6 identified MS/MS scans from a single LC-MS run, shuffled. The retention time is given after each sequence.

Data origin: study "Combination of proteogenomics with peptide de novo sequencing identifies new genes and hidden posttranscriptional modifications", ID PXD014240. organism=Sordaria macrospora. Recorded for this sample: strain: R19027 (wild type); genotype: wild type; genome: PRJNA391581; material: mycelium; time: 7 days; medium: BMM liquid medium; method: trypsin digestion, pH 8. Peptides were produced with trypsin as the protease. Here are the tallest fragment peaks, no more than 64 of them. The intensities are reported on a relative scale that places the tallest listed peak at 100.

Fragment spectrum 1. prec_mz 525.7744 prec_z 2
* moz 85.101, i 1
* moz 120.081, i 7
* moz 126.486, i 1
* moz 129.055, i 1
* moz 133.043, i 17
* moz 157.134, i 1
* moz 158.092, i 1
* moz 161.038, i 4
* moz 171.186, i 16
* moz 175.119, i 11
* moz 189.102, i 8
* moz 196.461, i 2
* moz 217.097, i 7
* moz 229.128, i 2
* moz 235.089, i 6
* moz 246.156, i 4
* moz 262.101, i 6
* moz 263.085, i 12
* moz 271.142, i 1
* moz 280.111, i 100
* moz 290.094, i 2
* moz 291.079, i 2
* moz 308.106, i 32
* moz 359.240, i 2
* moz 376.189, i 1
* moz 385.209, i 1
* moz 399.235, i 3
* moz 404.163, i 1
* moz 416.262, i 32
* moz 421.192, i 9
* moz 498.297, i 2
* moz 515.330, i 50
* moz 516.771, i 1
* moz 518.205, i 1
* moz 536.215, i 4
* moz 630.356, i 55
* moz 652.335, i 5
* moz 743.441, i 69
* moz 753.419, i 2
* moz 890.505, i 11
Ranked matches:
1) C[Carbamidomethyl]FLDVGLAR 0.99
Matched peaks: 175.119 -> y1, 246.156 -> y2, 359.240 -> y3, 416.262 -> y4, 515.330 -> y5, 630.356 -> y6, 743.441 -> y7, 890.505 -> y8, 308.106 -> b2, 421.192 -> b3, 536.215 -> b4, 158.092 -> y1-NH3, 229.128 -> y2-NH3, 399.235 -> y4-NH3, 290.094 -> b2-H2O, 518.205 -> b4-H2O, 133.043 -> a1, 280.111 -> a2, 516.771 -> precursor-H2O^2, 376.189 -> internal-FLD, 385.209 -> internal-LDVG, 120.081 -> Imm-F
Retention time: 56.6 min

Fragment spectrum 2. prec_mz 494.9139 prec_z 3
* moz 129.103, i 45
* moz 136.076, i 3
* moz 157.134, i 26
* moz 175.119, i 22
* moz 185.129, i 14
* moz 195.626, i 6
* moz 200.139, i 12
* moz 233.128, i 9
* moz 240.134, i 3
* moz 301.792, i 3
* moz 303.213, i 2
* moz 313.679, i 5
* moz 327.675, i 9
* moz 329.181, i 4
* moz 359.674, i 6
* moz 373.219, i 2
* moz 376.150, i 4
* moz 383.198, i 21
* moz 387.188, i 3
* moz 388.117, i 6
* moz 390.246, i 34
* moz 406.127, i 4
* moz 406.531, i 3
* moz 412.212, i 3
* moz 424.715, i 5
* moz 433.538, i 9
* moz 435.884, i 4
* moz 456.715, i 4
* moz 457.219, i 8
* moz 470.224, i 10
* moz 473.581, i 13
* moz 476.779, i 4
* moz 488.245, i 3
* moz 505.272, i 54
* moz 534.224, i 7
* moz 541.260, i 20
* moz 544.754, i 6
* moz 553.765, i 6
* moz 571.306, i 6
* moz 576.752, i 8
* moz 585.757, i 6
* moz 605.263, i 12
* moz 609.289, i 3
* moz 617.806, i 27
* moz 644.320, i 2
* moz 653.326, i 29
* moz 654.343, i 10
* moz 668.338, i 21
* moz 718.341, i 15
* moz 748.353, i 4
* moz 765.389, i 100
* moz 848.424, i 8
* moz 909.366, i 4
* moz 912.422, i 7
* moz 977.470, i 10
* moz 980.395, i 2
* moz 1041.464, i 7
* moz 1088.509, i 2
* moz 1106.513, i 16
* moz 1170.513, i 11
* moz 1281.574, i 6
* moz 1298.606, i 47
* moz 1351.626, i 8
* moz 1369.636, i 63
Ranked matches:
1) IAKEEM[Oxidation]PYDSKR 0.99
Matched peaks: 175.119 -> y1, 303.213 -> y2, 390.246 -> y3, 195.626 -> y3^2, 505.272 -> y4, 668.338 -> y5, 765.389 -> y6, 383.198 -> y6^2, 912.422 -> y7, 456.715 -> y7^2, 1041.464 -> y8, 1170.513 -> y9, 585.757 -> y9^2, 1298.606 -> y10, 433.538 -> y10^3, 1369.636 -> y11, 457.219 -> y11^3, 185.129 -> b2, 571.306 -> b5, 718.341 -> b6, 359.674 -> b6^2, 373.219 -> y3-NH3, 488.245 -> y4-NH3, 748.353 -> y6-NH3, 848.424 -> y7-CH4SO, 424.715 -> y7-CH4SO^2, 977.470 -> y8-CH4SO, 1106.513 -> y9-CH4SO, 576.752 -> y9-H2O^2, 1281.574 -> y10-NH3, 1351.626 -> y11-H2O, 654.343 -> b6-CH4SO, 157.134 -> a2, 473.581 -> precursor-CH4SO^3, 200.139 -> internal-AK, 329.181 -> internal-AKE, 376.150 -> internal-PYD, 387.188 -> internal-KEE, 388.117 -> internal-EEM[Oxidation]-H2O, 406.127 -> internal-EEM[Oxidation], 534.224 -> internal-KEEM[Oxidation], 136.076 -> Imm-Y
Retention time: 1.8 min

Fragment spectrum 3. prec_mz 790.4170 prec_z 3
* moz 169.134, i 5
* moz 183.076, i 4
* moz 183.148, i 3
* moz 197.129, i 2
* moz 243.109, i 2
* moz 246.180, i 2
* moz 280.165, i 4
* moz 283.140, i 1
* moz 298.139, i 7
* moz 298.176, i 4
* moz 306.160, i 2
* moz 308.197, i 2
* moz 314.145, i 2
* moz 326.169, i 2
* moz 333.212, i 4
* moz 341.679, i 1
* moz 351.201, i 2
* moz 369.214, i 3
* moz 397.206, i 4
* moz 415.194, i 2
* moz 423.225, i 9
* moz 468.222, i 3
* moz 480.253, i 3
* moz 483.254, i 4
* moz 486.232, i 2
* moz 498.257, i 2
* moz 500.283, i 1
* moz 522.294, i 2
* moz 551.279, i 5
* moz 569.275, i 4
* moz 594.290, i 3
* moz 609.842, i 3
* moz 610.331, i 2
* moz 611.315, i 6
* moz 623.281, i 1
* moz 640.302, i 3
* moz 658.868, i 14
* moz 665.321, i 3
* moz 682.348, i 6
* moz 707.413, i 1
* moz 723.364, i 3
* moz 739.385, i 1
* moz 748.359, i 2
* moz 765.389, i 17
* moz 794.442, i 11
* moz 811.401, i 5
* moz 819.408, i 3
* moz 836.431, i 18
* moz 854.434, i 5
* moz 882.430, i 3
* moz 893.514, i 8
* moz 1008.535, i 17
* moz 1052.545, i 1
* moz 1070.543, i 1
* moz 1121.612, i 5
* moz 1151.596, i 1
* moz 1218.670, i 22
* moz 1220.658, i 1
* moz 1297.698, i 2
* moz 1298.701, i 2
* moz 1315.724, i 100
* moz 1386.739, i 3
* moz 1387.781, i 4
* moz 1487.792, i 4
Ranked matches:
1) [Acetyl]-SAPVTANQATAPPIDVSNLFSVK 0.99
Matched peaks: 246.180 -> y2, 333.212 -> y3, 707.413 -> y6, 794.442 -> y7, 893.514 -> y8, 1008.535 -> y9, 1121.612 -> y10, 1218.670 -> y11, 609.842 -> y11^2, 1315.724 -> y12, 1386.739 -> y13, 1487.792 -> y14, 298.139 -> b3, 397.206 -> b4, 498.257 -> b5, 811.401 -> b8, 882.430 -> b9, 1297.698 -> y12-H2O, 1298.701 -> y12-NH3, 183.076 -> b2-H2O, 480.253 -> b5-H2O, 551.279 -> b6-H2O, 665.321 -> b7-H2O, 369.214 -> a4, 854.434 -> a9, 169.134 -> internal-PV-CO, 197.129 -> internal-PV, 243.109 -> internal-NQ, 280.165 -> internal-PVT-H2O, 298.176 -> internal-PVT, 308.197 -> internal-PPI, 314.145 -> internal-ANQ, 326.169 -> internal-PID, 415.194 -> internal-TANQ, 423.225 -> internal-PPID, 483.254 -> internal-PVTAN, 522.294 -> internal-PPIDV, 611.315 -> internal-PVTANQ
Retention time: 102.6 min

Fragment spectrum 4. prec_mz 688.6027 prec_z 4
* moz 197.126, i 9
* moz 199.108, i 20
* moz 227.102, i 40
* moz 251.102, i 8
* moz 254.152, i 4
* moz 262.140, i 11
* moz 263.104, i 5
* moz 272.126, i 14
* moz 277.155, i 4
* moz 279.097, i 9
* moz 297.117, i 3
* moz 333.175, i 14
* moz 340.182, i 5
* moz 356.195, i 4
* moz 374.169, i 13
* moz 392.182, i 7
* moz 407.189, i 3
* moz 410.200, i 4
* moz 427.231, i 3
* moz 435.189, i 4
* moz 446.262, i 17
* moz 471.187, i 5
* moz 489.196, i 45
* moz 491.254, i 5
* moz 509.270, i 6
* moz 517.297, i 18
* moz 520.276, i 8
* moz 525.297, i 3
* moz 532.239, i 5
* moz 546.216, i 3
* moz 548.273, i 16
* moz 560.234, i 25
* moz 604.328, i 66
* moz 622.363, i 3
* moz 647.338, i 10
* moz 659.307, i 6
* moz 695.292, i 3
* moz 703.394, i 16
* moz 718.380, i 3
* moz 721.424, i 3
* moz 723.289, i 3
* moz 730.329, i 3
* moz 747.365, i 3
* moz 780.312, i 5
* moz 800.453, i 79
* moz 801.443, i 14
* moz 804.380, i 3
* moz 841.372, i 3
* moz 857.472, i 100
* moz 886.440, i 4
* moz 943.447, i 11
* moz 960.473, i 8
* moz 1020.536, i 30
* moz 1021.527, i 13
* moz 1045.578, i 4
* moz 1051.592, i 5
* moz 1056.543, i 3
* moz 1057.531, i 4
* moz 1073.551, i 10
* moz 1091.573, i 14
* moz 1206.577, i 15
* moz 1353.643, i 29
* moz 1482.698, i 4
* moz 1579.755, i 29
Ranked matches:
1) GVDYLVANAGIVPEFDAYGPVSALADK 0.99
Matched peaks: 262.140 -> y2, 333.175 -> y3, 446.262 -> y4, 517.297 -> y5, 604.328 -> y6, 703.394 -> y7, 800.453 -> y8, 857.472 -> y9, 1020.536 -> y10, 1091.573 -> y11, 1206.577 -> y12, 1353.643 -> y13, 1482.698 -> y14, 1579.755 -> y15, 272.126 -> b3, 435.189 -> b4, 548.273 -> b5, 647.338 -> b6, 718.380 -> b7, 960.473 -> b10, 1073.551 -> b11, 886.440 -> b9-NH3, 943.447 -> b10-NH3, 1056.543 -> b11-NH3, 407.189 -> a4, 520.276 -> a5, 197.126 -> internal-VP, 199.108 -> internal-PE-CO, 227.102 -> internal-PE, 251.102 -> internal-DY-CO, 263.104 -> internal-FD, 277.155 -> internal-YL, 279.097 -> internal-DY, 356.195 -> internal-VANA, 374.169 -> internal-PEF, 392.182 -> internal-DYL, 489.196 -> internal-PEFD, 560.234 -> internal-PEFDA
Retention time: 100.9 min

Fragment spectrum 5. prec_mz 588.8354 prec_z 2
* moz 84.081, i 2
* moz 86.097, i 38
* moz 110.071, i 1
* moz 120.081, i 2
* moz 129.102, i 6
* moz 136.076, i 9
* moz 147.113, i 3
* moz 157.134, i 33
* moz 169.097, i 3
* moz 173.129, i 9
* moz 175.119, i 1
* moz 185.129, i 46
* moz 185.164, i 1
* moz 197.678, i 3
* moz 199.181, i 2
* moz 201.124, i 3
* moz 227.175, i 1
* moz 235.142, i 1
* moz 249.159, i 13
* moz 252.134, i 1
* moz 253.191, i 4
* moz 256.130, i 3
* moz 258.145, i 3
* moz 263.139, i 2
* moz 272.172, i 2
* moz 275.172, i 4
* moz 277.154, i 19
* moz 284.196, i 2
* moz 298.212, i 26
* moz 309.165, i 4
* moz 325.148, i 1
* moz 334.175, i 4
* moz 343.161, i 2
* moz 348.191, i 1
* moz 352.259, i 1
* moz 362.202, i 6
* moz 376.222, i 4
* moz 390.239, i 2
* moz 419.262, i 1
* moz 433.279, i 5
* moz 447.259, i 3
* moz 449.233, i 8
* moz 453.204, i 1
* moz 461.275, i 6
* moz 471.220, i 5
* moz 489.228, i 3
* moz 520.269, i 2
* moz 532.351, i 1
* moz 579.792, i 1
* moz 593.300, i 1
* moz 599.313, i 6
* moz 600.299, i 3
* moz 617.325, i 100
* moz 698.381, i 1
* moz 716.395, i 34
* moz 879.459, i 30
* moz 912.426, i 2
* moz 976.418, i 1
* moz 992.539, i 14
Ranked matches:
1) ALLYVPASSQK 0.99
Matched peaks: 147.113 -> y1, 275.172 -> y2, 362.202 -> y3, 449.233 -> y4, 520.269 -> y5, 617.325 -> y6, 309.165 -> y6^2, 716.395 -> y7, 879.459 -> y8, 992.539 -> y9, 185.129 -> b2, 298.212 -> b3, 461.275 -> b4, 129.102 -> y1-H2O, 258.145 -> y2-NH3, 599.313 -> y6-H2O, 600.299 -> y6-NH3, 698.381 -> y7-H2O, 157.134 -> a2, 433.279 -> a4, 169.097 -> internal-PA, 199.181 -> internal-LL-CO, 227.175 -> internal-LL, 235.142 -> internal-YV-CO, 249.159 -> internal-LY-CO, 256.130 -> internal-PAS, 263.139 -> internal-YV, 277.154 -> internal-LY, 343.161 -> internal-PASS, 376.222 -> internal-LYV, 390.239 -> internal-LLY, 471.220 -> internal-PASSQ, 84.081 -> Imm-K-NH3, 86.097 -> Imm-L/I, 136.076 -> Imm-Y
Retention time: 40.1 min

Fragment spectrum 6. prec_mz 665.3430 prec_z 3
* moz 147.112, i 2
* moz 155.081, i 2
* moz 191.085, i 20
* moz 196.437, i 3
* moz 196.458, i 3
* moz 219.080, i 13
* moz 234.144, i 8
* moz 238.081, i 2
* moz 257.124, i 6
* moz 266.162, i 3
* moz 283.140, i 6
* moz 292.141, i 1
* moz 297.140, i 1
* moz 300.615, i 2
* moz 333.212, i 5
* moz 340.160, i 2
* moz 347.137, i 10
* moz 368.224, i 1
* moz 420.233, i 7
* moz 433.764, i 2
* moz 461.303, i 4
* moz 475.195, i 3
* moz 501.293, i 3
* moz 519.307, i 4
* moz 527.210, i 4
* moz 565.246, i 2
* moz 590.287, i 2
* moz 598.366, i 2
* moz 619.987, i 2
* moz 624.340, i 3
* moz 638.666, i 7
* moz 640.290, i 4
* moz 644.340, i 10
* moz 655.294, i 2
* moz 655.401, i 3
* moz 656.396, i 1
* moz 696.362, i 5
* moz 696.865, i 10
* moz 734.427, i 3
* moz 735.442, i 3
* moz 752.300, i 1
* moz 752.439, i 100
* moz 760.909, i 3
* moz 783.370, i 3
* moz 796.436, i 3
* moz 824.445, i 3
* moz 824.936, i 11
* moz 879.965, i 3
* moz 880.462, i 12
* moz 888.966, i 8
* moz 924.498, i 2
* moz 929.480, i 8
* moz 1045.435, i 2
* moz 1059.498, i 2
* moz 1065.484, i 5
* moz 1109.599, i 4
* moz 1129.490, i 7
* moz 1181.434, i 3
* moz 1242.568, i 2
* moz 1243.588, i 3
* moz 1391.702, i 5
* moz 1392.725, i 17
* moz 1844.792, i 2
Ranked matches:
1) M[Oxidation]AQGAKPGEGGELPGHKVSK 0.99
Matched peaks: 147.112 -> y1, 234.144 -> y2, 333.212 -> y3, 461.303 -> y4, 598.366 -> y5, 655.401 -> y6, 752.439 -> y7, 1391.702 -> y14, 696.362 -> y14^2, 824.445 -> y17^2, 219.080 -> b2, 347.137 -> b3, 475.195 -> b5, 1129.490 -> b12, 565.246 -> b12^2, 1242.568 -> b13, 734.427 -> y7-H2O, 879.965 -> y18-NH3^2, 155.081 -> b2-CH4SO, 283.140 -> b3-CH4SO, 340.160 -> b4-CH4SO, 191.085 -> a2, 257.124 -> internal-AQG, 266.162 -> internal-HK, 292.141 -> internal-PGH, 420.233 -> internal-PGHK, 527.210 -> internal-PGEGGE
Retention time: 4.5 min